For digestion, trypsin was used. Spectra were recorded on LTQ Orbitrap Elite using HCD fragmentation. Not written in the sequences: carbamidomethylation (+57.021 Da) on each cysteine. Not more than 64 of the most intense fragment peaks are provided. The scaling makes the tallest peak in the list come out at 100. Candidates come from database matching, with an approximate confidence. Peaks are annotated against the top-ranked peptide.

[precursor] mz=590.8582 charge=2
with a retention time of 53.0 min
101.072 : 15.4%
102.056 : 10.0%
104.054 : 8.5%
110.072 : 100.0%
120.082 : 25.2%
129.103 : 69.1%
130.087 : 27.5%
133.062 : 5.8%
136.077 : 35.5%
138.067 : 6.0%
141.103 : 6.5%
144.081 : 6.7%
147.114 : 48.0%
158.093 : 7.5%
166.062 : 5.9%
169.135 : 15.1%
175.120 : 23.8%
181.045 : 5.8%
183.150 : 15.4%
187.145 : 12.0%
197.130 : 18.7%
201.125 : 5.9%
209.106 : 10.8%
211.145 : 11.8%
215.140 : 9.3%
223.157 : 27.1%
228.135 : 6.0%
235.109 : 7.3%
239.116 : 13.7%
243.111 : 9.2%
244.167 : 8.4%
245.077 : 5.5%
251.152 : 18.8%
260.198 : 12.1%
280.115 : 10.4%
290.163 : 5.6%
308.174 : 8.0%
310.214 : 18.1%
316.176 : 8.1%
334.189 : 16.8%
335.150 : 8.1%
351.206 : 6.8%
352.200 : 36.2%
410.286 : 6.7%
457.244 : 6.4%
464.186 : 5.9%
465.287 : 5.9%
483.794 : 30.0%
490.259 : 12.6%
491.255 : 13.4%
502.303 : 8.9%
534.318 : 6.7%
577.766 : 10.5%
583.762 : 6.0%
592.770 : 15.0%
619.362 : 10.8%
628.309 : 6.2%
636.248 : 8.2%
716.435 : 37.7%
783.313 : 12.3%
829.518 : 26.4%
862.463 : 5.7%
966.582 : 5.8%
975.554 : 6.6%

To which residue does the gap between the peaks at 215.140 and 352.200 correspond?
Observed difference: 137.060. Matching residue: histidine (H). Residue mass: 137.059.

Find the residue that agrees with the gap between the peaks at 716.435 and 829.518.
Peak-to-peak difference 113.083; matches leucine or isoleucine (L/I), residue mass 113.084.

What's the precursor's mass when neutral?
Taking the proton mass 1.00728 off the m/z and then multiplying by 2 gives 1179.702 Da.

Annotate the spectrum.
y1 +K = 147.114, y2 +I = 260.198, y4 +NQ = 502.303, y6 +TL = 716.435, y7 +I = 829.518, y8 +H = 966.582, y8^2 = 483.794, y9^2 +T = 534.318, b2 +LT = 215.140, b3 +H = 352.200, b4 +I = 465.287, y1-H2O = 129.103, y1-NH3 = 130.087, b2-H2O = 197.130, b3-H2O = 334.189, a2 = 187.145, int(HI-CO) = 223.157, int(LN) = 228.135, int(TH) = 239.116, int(NQ) = 243.111, int(HI) = 251.152, int(TLNQ) = 457.244, Imm-Q = 101.072, Imm-H = 110.072

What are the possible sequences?
LTHITLNQIK [almost certain, 99%]

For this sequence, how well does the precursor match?
From the calculated m/z, 590.8561, an error of +3.6 ppm follows.

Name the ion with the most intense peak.
At m/z 110.072: Imm-H, corresponding to the immonium ion of histidine.

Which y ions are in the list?
y1, y2, y4, y6, y7, y8 and y9.

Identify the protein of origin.
Uncharacterized protein (CAALFM_C112250CA, Q5A3N2), residues 337 to 346.